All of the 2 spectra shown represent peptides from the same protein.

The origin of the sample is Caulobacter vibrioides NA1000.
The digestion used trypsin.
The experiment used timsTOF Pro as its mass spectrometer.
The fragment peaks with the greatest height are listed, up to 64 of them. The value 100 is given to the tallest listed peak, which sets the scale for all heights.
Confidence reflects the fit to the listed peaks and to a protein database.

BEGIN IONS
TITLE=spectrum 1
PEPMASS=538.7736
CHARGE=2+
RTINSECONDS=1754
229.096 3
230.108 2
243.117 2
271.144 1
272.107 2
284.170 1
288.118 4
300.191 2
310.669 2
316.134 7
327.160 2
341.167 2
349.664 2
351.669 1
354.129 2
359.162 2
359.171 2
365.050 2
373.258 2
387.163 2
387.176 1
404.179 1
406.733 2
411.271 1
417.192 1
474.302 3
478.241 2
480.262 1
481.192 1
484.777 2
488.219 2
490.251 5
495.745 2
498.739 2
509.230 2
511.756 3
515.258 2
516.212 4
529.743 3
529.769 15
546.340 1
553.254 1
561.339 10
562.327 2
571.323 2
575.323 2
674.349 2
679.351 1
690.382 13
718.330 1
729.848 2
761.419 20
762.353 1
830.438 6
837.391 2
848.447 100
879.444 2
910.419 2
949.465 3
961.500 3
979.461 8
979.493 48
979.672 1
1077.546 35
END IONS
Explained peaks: 373.26 is y3 +VVR, 474.30 is y4 +T, 561.34 is y5 +S, 690.38 is y6 +E, 761.42 is y7 +A, 848.45 is y8 +S, 979.49 is y9 +M, 490.25 is y9(2+), 316.13 is b3 +PMS, 387.18 is b4 +A, 516.21 is b5 +E, 830.44 is y8-H2O, 488.22 is a5, 529.77 is precursor-H2O(2+), 300.19 is int. TVV
Proposed peptide: PMSAESTVVR
Conf.: high
Other possibilities: none

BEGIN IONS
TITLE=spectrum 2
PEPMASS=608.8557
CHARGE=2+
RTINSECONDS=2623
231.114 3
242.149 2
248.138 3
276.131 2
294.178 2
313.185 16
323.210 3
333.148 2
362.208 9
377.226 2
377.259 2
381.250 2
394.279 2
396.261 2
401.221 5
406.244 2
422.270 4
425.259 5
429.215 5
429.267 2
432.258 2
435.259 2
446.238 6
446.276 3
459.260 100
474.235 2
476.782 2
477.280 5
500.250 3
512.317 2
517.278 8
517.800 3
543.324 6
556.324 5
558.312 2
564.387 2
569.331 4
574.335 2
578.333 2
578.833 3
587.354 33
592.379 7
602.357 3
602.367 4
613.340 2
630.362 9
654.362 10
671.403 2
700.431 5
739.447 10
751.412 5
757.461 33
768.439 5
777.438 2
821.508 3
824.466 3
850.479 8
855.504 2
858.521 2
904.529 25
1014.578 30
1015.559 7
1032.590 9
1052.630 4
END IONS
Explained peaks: 362.21 is y3 +PVF, 459.26 is y4 +P, 587.35 is y5 +K, 294.18 is y5(2+), 700.43 is y6 +I, 757.46 is y7 +G, 904.53 is y8 +F, 1032.59 is y9 +Q, 313.19 is b3 +ALQ, 517.28 is b5 +FG, 630.36 is b6 +I, 855.50 is b8 +KP, 476.78 is b9(2+) +P, 1015.56 is y9-NH3, 500.25 is b5-NH3, 613.34 is b6-NH3, 517.80 is b10-NH3(2+), 602.37 is a6, 242.15 is int. LQ, 396.26 is int. GIKP, 446.24 is int. LQFG, 446.28 is int. FGIK
Proposed peptide: ALQFGIKPPVF
Conf.: high
Other possibilities: none

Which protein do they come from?
Lon protease (lon, B8GX12).

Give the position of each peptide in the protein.
PMSAESTVVR (279-288), ALQFGIKPPVF (644-654).

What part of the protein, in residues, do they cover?
covered=21; length=799 residues; coverage=3%